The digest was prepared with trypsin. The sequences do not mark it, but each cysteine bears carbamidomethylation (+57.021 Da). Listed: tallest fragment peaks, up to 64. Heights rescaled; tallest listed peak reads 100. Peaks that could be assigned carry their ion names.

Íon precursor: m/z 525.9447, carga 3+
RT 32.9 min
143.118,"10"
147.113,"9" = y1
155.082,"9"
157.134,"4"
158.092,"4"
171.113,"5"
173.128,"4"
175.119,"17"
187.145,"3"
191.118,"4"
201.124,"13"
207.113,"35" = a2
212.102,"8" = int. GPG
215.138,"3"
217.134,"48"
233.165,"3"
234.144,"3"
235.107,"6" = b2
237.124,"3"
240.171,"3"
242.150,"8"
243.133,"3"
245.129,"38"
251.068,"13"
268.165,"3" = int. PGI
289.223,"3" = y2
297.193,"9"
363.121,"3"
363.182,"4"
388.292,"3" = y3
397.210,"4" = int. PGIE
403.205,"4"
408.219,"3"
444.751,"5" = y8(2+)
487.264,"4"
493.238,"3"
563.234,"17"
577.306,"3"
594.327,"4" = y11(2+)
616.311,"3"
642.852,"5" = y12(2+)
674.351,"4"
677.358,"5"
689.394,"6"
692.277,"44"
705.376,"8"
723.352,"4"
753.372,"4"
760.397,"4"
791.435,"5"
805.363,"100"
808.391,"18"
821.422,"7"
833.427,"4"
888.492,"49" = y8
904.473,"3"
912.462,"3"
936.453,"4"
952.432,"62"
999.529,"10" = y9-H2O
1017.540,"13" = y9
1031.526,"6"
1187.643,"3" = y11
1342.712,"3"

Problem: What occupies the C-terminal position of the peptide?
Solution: Lysine, written K.

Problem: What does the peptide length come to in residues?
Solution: 15 residues.

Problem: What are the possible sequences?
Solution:
  AYGPGIEPTGNMVK(me)K [0.85]
  something unlisted [0.15]

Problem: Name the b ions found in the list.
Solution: b2.